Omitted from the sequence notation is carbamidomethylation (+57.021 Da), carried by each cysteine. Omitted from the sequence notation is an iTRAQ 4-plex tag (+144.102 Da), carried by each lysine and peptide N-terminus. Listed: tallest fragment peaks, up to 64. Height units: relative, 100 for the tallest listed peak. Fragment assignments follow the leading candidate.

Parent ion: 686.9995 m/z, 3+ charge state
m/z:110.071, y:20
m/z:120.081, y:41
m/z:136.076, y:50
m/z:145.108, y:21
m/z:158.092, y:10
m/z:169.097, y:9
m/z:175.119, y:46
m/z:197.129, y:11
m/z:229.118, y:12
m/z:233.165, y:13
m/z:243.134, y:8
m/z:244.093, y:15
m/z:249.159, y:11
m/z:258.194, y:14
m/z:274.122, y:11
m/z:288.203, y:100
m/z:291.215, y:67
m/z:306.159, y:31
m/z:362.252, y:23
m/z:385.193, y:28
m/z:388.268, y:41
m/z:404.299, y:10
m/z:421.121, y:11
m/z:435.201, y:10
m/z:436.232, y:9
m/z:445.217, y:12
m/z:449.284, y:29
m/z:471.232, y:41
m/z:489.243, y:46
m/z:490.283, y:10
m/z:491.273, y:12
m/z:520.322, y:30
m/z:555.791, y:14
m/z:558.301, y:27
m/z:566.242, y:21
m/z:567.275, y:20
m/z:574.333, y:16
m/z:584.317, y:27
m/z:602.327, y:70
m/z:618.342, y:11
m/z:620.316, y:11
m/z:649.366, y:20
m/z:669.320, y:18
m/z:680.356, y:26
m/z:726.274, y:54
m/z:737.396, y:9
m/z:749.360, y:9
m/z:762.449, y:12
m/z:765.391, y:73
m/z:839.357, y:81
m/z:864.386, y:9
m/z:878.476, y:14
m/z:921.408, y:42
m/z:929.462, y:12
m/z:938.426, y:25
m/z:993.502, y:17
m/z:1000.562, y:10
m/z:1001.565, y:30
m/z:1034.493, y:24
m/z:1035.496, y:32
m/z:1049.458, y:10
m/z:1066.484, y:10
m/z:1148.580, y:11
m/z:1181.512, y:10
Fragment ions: 175.119 -> y1; 306.159 -> y2; 435.201 -> y3; 566.242 -> y4; 726.274 -> y5; 839.357 -> y6; 938.426 -> y7; 1066.484 -> y8; 1181.512 -> y9; 489.243 -> b3; 602.327 -> b4; 765.391 -> b5; 878.476 -> b6; 993.502 -> b7; 158.092 -> y1-NH3; 921.408 -> y7-NH3; 1049.458 -> y8-NH3; 471.232 -> b3-H2O; 584.317 -> b4-H2O; 574.333 -> a4; 737.396 -> a5; 229.118 -> internal-ID; 244.093 -> internal-DQ; 274.122 -> internal-LC; 421.121 -> internal-CME; 136.076 -> immonium Y; 145.108 -> whole tag
Peptide call: ENTIYIDQVLCMEMR (confidence 99%)
Mods: only the fixed ones
Elemental formula: C84[13C]3H143N22[15N]O28S3
Error: +2.9 ppm
Matched intensity: 50%
Cleavages seen: 12 of 14
Protein: Tektin-1 (Tekt1, Q9DAJ2)
Position in protein: 380-394
Organism: Mus musculus
Observed mass: 2057.977 Da
Stretches of unproven order: E1-T3

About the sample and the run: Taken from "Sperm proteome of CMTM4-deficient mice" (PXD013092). Sample species: Mus musculus. Sample conditions: material: sperm; itraq mix: Cmtm4 knockout and wild type. The digest was prepared with trypsin. Instrument used: Q Exactive.